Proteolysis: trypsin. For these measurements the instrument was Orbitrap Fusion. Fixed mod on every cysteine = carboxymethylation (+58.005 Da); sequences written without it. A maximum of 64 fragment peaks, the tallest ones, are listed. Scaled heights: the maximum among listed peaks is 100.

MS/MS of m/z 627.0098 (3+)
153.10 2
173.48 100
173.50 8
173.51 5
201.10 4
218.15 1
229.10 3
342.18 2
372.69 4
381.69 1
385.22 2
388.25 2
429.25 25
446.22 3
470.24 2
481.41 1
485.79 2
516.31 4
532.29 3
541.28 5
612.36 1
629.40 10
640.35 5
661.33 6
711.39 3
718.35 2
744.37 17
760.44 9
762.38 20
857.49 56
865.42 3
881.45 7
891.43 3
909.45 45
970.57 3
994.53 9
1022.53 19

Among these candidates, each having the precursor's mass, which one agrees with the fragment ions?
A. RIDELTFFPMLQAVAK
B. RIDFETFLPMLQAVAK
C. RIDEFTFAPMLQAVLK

Answer: B
Matched ions (b and y): 9 for A, 16 for B and 7 for C.

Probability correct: 0.99
Assigned peaks: int. PM-CO 201.10; y2+ 218.15; int. PM 229.10; int. LPM 342.18; b6-H2O++ 372.69; b6++ 381.69; b3+ 385.22; y4+ 388.25; y8++ 429.25; b7-H2O++ 446.22; int. PMLQ 470.24; y9++ 485.79; y5+ 516.31; b4+ 532.29; int. PMLQA 541.28; y6+ 629.40; int. PMLQAV 640.35; b5+ 661.33; b6-H2O+ 744.37; y7+ 760.44; b6+ 762.38; y8+ 857.49; a7+ 881.45; b7-H2O+ 891.43; b7+ 909.45; y9+ 970.57; a8+ 994.53; b8+ 1022.53